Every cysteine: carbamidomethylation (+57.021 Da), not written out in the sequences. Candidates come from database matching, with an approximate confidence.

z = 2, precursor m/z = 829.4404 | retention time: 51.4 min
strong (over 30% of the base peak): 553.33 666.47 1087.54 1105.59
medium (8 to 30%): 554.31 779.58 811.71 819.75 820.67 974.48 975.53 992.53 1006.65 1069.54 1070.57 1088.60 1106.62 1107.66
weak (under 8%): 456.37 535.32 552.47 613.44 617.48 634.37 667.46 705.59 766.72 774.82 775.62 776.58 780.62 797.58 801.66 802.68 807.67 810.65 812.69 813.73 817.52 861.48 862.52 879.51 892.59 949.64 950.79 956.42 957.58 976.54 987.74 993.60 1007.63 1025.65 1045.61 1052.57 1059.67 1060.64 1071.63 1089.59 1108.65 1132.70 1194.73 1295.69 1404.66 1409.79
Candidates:
#1 TFNTSTGGLLLPSDTK(+6.02) (confidence 99%)
Modified residues: a heavy SILAC label on K16; Molecular formula: C66[13C]6H118N18O26; Theoretical neutral mass: 1656.8666 Da; Error: -0.2 ppm; Source protein: X-ray repair cross-complementing protein 6 (XRCC6, P12956); Protein positions: 302-317; Species: Homo sapiens; Neutral mass: 1656.866 Da; Residues whose order the peaks leave open: T1-F2, S13-D14, T15-K16
Assigned peaks: 456.37 [y4]; 553.33 [y5]; 666.47 [y6]; 779.58 [y7]; 892.59 [y8]; 949.64 [y9]; 1006.65 [y10]; 1107.66 [y11]; 1194.73 [y12]; 1295.69 [y13]; 1409.79 [y14]; 705.59 [y14++]; 879.51 [b9]; 992.53 [b10]; 1105.59 [b11]; 1404.66 [b14]; 535.32 [y5-H2O]; 634.37 [b6-H2O]; 861.48 [b9-H2O]; 974.48 [b10-H2O]; 1087.54 [b11-H2O]; 820.67 [parent-H2O++]; 554.31 [y5 13C]; 667.46 [y6 13C]; 780.62 [y7 13C]; 950.79 [y9 13C]; 993.60 [b10 13C]; 1007.63 [y10 13C]; 1106.62 [b11 13C]; 1108.65 [y11 13C]

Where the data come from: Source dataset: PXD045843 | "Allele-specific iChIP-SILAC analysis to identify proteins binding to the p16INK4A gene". Organism: Homo sapiens. SILAC heavy/light cells mixed, anti-FLAG iChIP, short SDS-PAGE cut into 6 gel pieces, in-gel trypsin digestion; nano-LC C18 reversed phase on LTQ Orbitrap Velos. The peptides result from digestion with trypsin. The instrument in this experiment was LTQ Orbitrap Velos; ions were fragmented by CID. Fragments were measured at unit resolution, so match them within 0.5 m/z.